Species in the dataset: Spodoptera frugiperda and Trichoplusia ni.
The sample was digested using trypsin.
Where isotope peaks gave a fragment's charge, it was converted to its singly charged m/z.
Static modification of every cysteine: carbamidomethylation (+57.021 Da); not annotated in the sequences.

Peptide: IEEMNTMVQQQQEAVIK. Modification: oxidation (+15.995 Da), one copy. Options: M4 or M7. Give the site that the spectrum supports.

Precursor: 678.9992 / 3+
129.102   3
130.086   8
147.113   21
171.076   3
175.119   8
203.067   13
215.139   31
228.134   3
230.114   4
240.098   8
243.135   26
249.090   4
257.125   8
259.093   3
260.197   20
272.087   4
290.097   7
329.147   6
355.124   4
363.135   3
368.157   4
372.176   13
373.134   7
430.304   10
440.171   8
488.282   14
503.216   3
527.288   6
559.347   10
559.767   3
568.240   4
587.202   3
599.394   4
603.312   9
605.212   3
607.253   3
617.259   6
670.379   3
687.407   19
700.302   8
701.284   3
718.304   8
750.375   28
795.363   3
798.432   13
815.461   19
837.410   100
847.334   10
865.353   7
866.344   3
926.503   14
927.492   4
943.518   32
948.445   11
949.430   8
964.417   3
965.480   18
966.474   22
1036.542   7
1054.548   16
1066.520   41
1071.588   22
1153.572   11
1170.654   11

ion(s): b4 at 503.216, b5 at 617.259 and b6 at 718.304 | fits: M7 | does not fit: M4. site: M7 | peptide: IEEMNTM(+15.99)VQQQQEAVIK.

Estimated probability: 0.99
Assignments: y1-H2O = 129.102; y1-NH3 = 130.086; y1 = 147.113; a2 = 215.139; VQ internal = 228.134; b2 = 243.135; TM(+15.99) internal = 249.090; QQ internal = 257.125; EE internal = 259.093; y2 = 260.197; QEA internal = 329.147; NTM(+15.99) internal = 363.135; b3 = 372.176; y4 = 430.304; b4 = 503.216; y9-H2O^2+ = 527.288; y5 = 559.347; b5 = 617.259; y6-NH3 = 670.379; y6 = 687.407; b6-H2O = 700.302; b6-NH3 = 701.284; b6 = 718.304; y7-NH3 = 798.432; y7 = 815.461; b7-H2O = 847.334; b7 = 865.353; y8-NH3 = 926.503; y8 = 943.518; b8 = 964.417; y9-NH3 = 1054.548; y9 = 1071.588; y10 = 1170.654